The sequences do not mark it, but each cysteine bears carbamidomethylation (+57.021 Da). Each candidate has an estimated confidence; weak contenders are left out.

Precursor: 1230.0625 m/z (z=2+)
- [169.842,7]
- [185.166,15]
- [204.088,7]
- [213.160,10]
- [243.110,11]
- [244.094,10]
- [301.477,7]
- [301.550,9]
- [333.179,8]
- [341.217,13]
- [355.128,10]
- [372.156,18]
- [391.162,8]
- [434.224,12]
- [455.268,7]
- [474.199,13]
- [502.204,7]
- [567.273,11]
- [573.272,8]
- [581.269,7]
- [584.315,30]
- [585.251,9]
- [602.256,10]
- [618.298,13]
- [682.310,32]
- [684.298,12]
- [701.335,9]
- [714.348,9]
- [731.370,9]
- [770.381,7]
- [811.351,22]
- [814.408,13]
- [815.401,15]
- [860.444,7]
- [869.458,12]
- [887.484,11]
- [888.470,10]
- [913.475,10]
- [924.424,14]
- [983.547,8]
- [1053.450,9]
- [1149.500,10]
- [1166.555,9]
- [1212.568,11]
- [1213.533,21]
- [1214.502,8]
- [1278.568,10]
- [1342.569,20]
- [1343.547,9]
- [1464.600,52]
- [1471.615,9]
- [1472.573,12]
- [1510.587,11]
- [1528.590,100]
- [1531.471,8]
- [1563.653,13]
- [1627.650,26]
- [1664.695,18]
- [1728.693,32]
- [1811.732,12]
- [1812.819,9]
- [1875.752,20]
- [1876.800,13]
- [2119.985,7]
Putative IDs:
#1 VIQNEFTVGEECELETM(+15.99)TGEK - 99%
Mods: oxidation on M17
Molecular formula: C102H163N25O41S2
Calculated monoisotopic mass: 2458.0880 Da
Observed mass: 2458.110 Da
Order not fixed by the main ion series: V1-I2, T7-V8, E11-E13, G19-K21
Marked peaks: a2 185.166 | b2 213.160 | QN internal 243.110 | NE internal 244.094 | y3 333.179 | b3 341.217 | NEF internal 391.162 | y4 434.224 | b4 455.268 | b5-17 567.273 | y5 581.269 | b5 584.315 | y6 682.310 | b6-17 714.348 | b6 731.370 | y7 811.351 | b7-18 814.408 | b7-17 815.401 | y8-64 860.444 | b8-18 913.475 | y8 924.424 | y11 1342.569 | y12 1471.615 | y13-18 1510.587 | y13 1528.590

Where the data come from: The sample is from Homo sapiens. Experimental condition: material: kidney biopsy, formalin-fixed paraffin-embedded; clinical group: focal segmental glomerulosclerosis (children). The proteins were cleaved with trypsin. MS instrument: Q Exactive HF | fragmentation: HCD.